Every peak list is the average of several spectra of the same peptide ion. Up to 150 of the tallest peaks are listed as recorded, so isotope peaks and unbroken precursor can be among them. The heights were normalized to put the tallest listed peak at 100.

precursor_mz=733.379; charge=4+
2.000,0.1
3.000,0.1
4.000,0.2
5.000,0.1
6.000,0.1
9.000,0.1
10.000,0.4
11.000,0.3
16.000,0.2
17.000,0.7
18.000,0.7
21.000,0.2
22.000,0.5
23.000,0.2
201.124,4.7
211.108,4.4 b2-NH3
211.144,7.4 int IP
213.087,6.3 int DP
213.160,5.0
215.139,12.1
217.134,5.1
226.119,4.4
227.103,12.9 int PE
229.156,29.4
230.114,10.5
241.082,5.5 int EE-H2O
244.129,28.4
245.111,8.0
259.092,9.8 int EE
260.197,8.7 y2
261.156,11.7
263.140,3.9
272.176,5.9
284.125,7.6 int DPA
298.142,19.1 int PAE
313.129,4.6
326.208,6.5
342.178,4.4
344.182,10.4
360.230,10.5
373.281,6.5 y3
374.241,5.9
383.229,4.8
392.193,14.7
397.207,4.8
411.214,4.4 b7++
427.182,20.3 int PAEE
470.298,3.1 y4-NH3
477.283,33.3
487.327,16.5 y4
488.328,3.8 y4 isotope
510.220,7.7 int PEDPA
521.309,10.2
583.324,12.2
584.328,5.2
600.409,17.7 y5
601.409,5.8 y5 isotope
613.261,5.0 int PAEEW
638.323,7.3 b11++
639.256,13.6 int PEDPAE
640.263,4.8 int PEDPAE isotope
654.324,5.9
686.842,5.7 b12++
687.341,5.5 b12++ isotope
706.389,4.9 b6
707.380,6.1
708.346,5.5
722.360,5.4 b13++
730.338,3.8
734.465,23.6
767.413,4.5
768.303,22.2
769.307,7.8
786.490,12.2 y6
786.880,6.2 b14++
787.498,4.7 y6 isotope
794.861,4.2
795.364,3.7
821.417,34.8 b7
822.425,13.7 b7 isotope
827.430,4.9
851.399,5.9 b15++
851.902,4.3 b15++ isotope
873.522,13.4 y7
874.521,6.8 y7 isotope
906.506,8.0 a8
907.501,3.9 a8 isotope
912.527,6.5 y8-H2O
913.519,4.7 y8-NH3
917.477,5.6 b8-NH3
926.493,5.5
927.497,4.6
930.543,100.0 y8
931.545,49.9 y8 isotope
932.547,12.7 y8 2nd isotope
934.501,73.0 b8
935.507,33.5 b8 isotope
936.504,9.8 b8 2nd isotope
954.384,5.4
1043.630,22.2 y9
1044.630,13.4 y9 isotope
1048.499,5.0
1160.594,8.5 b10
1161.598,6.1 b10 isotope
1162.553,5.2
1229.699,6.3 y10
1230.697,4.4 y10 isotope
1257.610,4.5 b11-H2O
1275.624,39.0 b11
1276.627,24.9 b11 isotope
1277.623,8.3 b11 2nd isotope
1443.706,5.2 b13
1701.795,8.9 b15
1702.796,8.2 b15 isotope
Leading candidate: INILDHDIPEDPAEEWLGSWINLLK [very strong]
Monoisotopic mass: 2929.4862 Da; Share of listed intensity explained: 68%

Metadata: organism=Escherichia coli. Fragment ions were generated by HCD.